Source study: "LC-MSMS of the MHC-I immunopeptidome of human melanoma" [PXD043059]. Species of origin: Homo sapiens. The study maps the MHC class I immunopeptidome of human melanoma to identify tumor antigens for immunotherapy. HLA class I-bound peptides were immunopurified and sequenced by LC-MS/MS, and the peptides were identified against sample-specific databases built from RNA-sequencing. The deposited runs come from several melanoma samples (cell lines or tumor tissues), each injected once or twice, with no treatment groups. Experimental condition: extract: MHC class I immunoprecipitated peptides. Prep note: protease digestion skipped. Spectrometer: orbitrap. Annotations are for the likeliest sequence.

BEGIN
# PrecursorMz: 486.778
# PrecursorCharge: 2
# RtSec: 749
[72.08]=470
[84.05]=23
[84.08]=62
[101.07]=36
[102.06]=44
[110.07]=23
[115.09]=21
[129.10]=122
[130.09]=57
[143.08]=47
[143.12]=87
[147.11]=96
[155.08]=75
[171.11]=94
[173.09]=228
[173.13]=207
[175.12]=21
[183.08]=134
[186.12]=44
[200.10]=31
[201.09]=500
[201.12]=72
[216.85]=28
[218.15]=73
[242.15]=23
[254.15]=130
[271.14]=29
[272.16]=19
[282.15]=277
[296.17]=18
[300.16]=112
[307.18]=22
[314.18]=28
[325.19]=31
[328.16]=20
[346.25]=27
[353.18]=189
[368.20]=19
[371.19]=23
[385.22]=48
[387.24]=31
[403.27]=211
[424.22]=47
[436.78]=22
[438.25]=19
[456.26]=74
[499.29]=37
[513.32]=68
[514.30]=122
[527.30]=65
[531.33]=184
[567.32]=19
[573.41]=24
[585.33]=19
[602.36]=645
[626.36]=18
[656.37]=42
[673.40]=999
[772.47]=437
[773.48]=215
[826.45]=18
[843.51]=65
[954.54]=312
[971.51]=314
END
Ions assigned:
y(1) 147.11
y(2) 218.15
y(3) 346.25
y(4) 403.27
y(5) 531.33
y(6) 602.36
y(7) 673.40
y(8) 772.47
y(9) 843.51
b(2) 201.09
b(3) 300.16
b(4) 371.19
b(9) 826.45
y(1)-H2O 129.10
y(1)-NH3 130.09
y(2)-NH3 201.12
y(5)-NH3 514.30
y(6)-NH3 585.33
y(7)-NH3 656.37
b(2)-H2O 183.08
b(3)-H2O 282.15
b(4)-H2O 353.18
b(5)-H2O 424.22
a(1) 102.06
a(2) 173.09
a(3) 272.16
internal AA-CO 115.09
internal AA 143.08
internal AV-CO 143.12
internal AV 171.11
internal GK 186.12
internal AQ 200.10
internal AVA 242.15
internal AAQ 271.14
internal QGK 314.18
internal AAQG 328.16
imm V 72.08
imm E-H2O 84.05
imm K-NH3 84.08
imm Q 101.07
Plausible peptides: {"EAVAAQGKAK": "high"}
Modified residues: none
Molecular formula: C41H73N13O14
Matched intensity: 76%
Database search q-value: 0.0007
Measured neutral mass: 971.541 Da
Order not fixed by the main ion series: none